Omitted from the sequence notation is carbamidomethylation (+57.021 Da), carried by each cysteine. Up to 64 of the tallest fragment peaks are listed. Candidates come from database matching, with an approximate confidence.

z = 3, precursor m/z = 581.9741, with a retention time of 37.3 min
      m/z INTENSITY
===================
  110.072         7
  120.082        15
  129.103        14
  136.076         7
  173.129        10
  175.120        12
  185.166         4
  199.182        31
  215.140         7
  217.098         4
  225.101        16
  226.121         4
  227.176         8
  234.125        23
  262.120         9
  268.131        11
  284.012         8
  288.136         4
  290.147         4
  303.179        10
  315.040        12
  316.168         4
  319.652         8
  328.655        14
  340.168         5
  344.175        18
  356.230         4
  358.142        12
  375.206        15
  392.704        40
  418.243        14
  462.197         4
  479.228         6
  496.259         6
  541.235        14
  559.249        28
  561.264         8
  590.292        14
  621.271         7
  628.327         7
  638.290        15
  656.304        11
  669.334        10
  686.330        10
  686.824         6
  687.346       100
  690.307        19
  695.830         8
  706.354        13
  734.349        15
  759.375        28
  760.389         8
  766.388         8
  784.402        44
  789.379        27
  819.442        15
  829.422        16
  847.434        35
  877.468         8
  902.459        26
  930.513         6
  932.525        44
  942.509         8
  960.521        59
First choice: LIFDRDSLPPGDRDK [0.99]
Modified residues: none
Formula: C76H122N22O25
Calculated monoisotopic mass: 1742.8951 Da
Share of listed intensity explained: 56%
Cleavages seen: 7 of 14
Residues whose order the peaks leave open: F3-D4, R5-S7, G11-D12, R13-K15
Interpreted peaks: F immonium (120.082), y1-18 (129.103), a2 (199.182), b2 (227.176), y6^2 (344.175), y7^2 (392.704), y3 (418.243), internal PGDRD (541.235), y5 (590.292), y11^2 (628.327), internal PPGDRD (638.290), y6-18 (669.334), y6 (687.346), y13^2 (759.375), y7-18 (766.388), y7 (784.402), a7 (819.442), b7-18 (829.422), b7 (847.434), a8 (932.525), b8-18 (942.509), b8 (960.521)

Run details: Biological source: Homo sapiens. Protease used: trypsin. Fragmented by HCD.